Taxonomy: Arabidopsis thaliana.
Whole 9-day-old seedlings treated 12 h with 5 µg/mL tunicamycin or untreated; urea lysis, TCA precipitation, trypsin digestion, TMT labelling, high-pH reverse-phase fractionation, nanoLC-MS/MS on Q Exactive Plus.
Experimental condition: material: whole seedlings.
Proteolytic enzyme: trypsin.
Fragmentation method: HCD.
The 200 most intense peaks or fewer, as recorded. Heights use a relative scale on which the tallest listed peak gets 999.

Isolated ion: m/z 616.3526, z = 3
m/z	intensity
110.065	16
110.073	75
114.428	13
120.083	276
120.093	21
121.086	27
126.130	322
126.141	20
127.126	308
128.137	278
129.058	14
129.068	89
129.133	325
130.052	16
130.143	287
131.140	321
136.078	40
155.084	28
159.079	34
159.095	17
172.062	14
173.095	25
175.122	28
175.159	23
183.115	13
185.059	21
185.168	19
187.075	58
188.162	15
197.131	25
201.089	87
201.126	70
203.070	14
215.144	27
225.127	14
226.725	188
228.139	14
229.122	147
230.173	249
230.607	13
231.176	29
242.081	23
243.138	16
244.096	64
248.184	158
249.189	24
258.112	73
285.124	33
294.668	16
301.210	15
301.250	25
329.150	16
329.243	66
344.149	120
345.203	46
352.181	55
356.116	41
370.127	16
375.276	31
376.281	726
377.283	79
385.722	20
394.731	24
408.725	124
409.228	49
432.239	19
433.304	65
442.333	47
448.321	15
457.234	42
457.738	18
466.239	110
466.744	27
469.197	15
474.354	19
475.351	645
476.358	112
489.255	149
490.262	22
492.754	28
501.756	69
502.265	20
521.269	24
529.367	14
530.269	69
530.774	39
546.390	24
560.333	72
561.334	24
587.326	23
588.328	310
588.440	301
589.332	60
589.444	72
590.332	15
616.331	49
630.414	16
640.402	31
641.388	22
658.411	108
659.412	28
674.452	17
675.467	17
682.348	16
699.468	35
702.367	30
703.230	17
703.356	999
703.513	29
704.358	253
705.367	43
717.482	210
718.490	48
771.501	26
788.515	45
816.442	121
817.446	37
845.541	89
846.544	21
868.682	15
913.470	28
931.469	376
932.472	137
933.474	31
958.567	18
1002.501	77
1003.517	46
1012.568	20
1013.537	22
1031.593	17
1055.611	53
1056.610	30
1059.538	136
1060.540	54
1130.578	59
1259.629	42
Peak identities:
- 376.281: y1
- 475.351: y2
- 588.440: y3
- 717.482: y4
- 788.515: y5
- 845.541: y6
- 1031.593: y8
- 345.203: b1
- 432.239: b2
- 489.255: b3
- 588.328: b4
- 703.356: b5
- 816.442: b6
- 931.469: b7
- 1002.501: b8
- 1059.538: b9
- 1130.578: b10
- 1259.629: b11
- 699.468: y4-H2O
- 771.501: y5-NH3
- 913.470: b7-H2O
- 560.333: a4
- 129.068: AG internal
- 159.079: DA-CO internal
- 173.095: AE-CO internal
- 187.075: DA internal
- 201.089: AE internal
- 201.126: DI-CO internal
- 215.144: EL-CO internal
- 225.127: EL-H2O internal
- 229.122: DI internal
- 243.138: EL internal
- 244.096: DAG internal
- 258.112: GAE internal
- 329.150: AGAE internal
- 344.149: DID internal
- 230.173: whole tag
- 126.130: reporter ion
- 127.126: reporter ion
- 128.137: reporter ion
- 129.133: reporter ion
- 130.143: reporter ion
- 131.140: reporter ion
- 231.176: whole tag 13C
- 377.283: y1 13C
- 476.358: y2 13C
- 490.262: b3 13C
- 561.334: a4 13C
- 589.332: b4 13C
- 589.444: y3 13C
- 590.332: b4 13C2
- 704.358: b5 13C
- 705.367: b5 13C2
- 718.490: y4 13C
- 817.446: b6 13C
- 846.544: y6 13C
- 932.472: b7 13C
- 933.474: b7 13C2
- 1003.517: b8 13C
- 1060.540: b9 13C
Best candidate: [TMT6plex]-DSGVDIDAGAELVK[TMT6plex] 0.99
PTMs: a TMT 6/10/11-plex tag on the N-terminus and a TMT 6/10/11-plex tag on K14
Formula: C74[13C]8H137N17[15N]2O28
Calculated monoisotopic mass: 1846.0090 Da
Mass error: +14.6 ppm
Intensity explained: 75%
Cleavages seen: 13 of 13
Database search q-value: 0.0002
Measured neutral mass: 1846.036 Da
Order not fixed by the main ion series: none